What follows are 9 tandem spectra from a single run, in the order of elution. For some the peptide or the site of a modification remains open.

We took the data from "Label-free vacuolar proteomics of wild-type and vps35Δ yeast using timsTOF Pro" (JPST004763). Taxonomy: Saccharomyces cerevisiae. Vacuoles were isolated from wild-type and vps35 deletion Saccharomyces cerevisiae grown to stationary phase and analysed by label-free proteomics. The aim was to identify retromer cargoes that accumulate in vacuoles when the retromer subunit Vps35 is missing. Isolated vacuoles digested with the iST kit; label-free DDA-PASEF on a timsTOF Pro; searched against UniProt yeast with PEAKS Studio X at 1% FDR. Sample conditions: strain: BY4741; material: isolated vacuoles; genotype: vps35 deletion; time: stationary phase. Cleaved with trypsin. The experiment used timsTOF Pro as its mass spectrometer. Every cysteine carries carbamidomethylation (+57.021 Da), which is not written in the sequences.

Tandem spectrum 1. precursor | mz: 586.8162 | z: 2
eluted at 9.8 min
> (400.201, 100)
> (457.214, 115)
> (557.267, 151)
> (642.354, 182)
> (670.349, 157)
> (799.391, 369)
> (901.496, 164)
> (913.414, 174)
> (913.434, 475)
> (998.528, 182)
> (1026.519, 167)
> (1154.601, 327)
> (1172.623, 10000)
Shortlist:
  RDPTSIENIK (90%)
Calculated monoisotopic mass: 1171.6197 Da
Peak assignments: 400.201 [b7++], 557.267 [b5], 642.354 [a6], 670.349 [b6], 799.391 [b7], 901.496 [y8], 913.434 [b8], 998.528 [a9], 1026.519 [b9], 1172.623 [precursor]

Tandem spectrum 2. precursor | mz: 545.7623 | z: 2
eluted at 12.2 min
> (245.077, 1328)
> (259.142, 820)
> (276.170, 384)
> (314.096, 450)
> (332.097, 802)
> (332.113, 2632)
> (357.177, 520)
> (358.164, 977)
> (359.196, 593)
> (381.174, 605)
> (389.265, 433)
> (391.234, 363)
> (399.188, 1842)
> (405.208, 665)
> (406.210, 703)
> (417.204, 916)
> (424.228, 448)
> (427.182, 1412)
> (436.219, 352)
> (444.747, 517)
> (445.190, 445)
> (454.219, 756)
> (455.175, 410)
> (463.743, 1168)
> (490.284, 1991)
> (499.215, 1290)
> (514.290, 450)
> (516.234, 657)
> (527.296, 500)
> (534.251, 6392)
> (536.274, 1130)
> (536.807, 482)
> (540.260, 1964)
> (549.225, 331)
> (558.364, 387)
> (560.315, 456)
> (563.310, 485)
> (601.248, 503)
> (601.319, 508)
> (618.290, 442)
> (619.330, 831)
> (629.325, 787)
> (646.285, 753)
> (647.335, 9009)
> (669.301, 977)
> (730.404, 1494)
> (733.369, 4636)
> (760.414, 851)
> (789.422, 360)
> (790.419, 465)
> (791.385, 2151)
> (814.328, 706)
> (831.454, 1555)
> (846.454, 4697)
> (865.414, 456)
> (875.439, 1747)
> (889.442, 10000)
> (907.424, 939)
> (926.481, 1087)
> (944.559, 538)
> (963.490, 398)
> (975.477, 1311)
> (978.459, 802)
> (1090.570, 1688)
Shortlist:
  DELNELETK (90%)
Calculated monoisotopic mass: 1089.5190 Da
Peak assignments: 245.077 [b2], 358.164 [b3], 359.196 [y3-H2O], 455.175 [b4-NH3], 490.284 [y4], 601.248 [b5], 601.319 [y5-H2O], 619.330 [y5], 733.369 [y6], 846.454 [y7]
Looks chimeric with: ESDLLEETR [z=2] - 405.208 [y3], 445.190 [b4], 534.251 [y4], 647.335 [y5]

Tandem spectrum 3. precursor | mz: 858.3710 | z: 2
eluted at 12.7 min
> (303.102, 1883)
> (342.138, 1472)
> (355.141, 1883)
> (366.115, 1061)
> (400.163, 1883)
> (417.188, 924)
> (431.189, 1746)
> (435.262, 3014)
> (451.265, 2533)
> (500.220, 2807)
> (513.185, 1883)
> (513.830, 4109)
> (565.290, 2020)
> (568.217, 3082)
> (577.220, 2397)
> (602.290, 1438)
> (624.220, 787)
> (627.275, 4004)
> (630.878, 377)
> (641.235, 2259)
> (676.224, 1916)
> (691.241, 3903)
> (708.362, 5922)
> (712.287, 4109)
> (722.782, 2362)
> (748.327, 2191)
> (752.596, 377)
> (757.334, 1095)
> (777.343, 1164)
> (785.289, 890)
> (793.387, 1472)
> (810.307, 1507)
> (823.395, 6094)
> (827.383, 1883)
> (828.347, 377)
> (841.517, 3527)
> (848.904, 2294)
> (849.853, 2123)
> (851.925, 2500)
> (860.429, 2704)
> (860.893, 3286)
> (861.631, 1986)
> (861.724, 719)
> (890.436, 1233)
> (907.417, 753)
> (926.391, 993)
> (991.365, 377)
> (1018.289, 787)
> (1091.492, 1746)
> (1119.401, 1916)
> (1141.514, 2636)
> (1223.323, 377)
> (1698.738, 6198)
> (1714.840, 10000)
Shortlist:
  MAQNMDTTDEQYLR (90%)
Calculated monoisotopic mass: 1714.7291 Da
Peak assignments: 451.265 [y3], 627.275 [y10-H2O++], 691.241 [b6], 708.362 [y5], 748.327 [y12-H2O++], 757.334 [y12++], 823.395 [y6], 849.853 [precursor-NH3++], 907.417 [y7-NH3], 991.365 [b9-NH3], 1119.401 [b10-H2O]

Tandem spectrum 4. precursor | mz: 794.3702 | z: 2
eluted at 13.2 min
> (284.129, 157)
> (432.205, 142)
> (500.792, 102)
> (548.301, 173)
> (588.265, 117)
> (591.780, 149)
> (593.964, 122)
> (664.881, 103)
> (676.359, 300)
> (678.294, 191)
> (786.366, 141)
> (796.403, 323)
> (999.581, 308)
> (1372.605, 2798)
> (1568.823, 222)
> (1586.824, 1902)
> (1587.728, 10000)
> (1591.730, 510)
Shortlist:
  SKPGEDLDYCIYK (60%)
Peak assignments: 678.294 [y11-NH3++], 1372.605 [y11], 1587.728 [precursor]

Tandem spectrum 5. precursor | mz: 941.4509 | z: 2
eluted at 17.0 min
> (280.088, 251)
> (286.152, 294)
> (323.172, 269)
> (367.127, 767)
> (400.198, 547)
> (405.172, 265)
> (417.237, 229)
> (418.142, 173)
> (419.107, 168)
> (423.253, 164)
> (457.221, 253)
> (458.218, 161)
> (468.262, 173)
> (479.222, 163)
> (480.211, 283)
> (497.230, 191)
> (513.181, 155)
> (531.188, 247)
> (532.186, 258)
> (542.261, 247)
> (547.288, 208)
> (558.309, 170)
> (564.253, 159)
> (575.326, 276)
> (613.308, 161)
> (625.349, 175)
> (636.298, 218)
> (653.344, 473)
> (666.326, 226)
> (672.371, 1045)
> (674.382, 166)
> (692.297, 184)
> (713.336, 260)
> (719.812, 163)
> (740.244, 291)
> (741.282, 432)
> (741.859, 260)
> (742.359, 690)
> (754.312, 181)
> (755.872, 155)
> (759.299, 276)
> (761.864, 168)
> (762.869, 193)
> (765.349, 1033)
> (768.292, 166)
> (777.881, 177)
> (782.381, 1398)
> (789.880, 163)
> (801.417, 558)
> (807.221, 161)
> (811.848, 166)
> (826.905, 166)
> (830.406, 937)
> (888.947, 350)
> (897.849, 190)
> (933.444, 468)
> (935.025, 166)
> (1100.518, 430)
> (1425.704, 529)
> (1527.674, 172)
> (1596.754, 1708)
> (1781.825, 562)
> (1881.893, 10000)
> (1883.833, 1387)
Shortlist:
  VWNGPVEPSDEPPSFPK (99%)
Calculated monoisotopic mass: 1880.8945 Da
Peak assignments: 286.152 [b2], 400.198 [b3], 457.221 [b4], 542.261 [y10-NH3++], 575.326 [y5], 625.349 [a6], 653.344 [b6], 672.371 [y6], 713.336 [y13++], 741.859 [y14++], 765.349 [b7-NH3], 782.381 [b7], 789.880 [y15-H2O++], 801.417 [y7], 1100.518 [y10], 1425.704 [y13], 1596.754 [y15], 1881.893 [precursor]

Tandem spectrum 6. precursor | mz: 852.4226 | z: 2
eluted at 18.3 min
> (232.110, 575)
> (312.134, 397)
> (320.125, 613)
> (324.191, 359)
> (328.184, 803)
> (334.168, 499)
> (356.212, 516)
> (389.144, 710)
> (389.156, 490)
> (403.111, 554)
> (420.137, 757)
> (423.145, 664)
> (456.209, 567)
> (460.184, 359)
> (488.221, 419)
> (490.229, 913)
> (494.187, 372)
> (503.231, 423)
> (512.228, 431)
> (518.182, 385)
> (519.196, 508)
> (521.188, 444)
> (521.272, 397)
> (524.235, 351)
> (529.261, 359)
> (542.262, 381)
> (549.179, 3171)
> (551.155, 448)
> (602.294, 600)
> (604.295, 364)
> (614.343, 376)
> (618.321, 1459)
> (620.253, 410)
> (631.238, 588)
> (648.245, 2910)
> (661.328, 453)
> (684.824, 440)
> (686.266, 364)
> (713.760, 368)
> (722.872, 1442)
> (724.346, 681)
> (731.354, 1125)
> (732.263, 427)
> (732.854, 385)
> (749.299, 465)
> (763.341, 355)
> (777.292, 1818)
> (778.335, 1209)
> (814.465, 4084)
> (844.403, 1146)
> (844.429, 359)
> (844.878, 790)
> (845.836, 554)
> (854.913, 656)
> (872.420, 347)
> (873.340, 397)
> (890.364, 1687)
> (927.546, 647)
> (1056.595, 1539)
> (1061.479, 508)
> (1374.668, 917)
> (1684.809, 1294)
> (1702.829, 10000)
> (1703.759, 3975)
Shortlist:
  CVCEVELPTQELVK (90%)
Calculated monoisotopic mass: 1702.8270 Da
Peak assignments: 232.110 [a2], 420.137 [b3], 456.209 [internal-PTQE], 488.221 [internal-VCEV], 521.188 [a4], 549.179 [b4], 620.253 [a5], 648.245 [b5], 722.872 [y12++], 749.299 [a6], 777.292 [b6], 814.465 [y7], 890.364 [b7], 927.546 [y8], 1056.595 [y9]

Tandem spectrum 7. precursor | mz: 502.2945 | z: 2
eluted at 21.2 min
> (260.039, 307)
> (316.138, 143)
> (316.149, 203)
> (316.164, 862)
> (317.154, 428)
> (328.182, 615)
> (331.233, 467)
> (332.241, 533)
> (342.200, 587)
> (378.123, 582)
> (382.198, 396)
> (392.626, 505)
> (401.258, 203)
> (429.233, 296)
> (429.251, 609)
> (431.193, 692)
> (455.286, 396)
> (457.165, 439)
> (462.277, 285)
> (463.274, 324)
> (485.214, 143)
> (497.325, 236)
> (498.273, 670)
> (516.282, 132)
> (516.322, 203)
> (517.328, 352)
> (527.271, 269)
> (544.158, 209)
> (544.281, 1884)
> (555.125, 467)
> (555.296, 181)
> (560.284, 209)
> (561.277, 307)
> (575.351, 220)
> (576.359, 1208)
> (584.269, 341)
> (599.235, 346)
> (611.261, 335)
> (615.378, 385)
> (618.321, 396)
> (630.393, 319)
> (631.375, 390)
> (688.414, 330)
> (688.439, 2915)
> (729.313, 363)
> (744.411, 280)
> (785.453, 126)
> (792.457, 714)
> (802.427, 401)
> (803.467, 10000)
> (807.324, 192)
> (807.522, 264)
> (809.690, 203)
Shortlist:
  SIDLIMAIK (99%)
Calculated monoisotopic mass: 1002.5784 Da
Peak assignments: 316.149 [b3], 331.233 [y3], 342.200 [internal-IDL], 429.233 [b4], 429.251 [internal-LIMA], 455.286 [internal-IDLI], 462.277 [y4], 575.351 [y5], 688.439 [y6], 785.453 [y7-H2O], 803.467 [y7]

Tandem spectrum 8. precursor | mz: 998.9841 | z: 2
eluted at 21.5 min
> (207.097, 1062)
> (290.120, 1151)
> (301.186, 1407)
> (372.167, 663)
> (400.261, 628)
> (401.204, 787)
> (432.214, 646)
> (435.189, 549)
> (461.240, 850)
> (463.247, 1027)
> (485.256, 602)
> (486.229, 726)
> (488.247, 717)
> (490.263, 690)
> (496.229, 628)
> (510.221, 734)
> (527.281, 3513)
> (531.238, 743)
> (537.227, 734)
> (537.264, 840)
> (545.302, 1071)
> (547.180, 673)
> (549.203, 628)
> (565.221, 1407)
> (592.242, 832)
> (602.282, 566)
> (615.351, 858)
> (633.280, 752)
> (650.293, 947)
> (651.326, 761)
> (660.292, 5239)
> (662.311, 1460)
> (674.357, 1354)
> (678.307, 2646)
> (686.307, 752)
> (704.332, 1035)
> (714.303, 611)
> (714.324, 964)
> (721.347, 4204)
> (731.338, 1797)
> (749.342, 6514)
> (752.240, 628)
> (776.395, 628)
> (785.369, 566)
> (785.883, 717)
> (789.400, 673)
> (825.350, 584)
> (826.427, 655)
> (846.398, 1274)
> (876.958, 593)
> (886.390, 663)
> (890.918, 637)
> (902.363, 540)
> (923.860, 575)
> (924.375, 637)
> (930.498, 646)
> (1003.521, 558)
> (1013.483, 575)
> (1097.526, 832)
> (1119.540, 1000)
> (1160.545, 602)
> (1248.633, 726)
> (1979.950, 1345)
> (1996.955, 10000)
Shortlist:
  SNSFELAPSIYNFPEPGK (90%)
Calculated monoisotopic mass: 1995.9578 Da
Peak assignments: 301.186 [y3], 461.240 [internal-FELA], 527.281 [y5], 537.227 [a5], 565.221 [b5], 651.326 [y12-H2O++], 660.292 [b6-H2O], 674.357 [y6], 678.307 [b6], 721.347 [a7], 731.338 [b7-H2O], 749.342 [b7], 846.398 [b8], 1248.633 [y11], 1996.955 [precursor]

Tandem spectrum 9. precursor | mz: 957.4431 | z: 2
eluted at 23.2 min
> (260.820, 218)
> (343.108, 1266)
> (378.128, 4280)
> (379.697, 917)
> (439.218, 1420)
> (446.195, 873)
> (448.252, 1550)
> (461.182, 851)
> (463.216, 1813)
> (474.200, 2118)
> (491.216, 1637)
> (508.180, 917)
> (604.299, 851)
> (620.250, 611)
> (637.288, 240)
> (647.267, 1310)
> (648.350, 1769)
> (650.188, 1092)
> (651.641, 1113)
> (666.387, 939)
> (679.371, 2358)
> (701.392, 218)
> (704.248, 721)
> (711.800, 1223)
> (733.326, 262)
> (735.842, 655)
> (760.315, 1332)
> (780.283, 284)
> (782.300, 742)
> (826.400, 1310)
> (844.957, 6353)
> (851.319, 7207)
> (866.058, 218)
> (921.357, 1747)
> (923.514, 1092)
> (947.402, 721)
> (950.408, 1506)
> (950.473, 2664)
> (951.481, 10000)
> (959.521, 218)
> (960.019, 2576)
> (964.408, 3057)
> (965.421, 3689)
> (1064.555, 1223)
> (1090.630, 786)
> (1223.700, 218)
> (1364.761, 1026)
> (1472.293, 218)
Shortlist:
  DFDIECALPISDVEYK (99%)
Calculated monoisotopic mass: 1912.8764 Da
Peak assignments: 378.128 [b3], 439.218 [y3], 463.216 [a4], 474.200 [internal-IECA], 491.216 [b4], 620.250 [b5], 780.283 [b6], 826.400 [y14++], 851.319 [b7], 950.473 [y8], 964.408 [b8]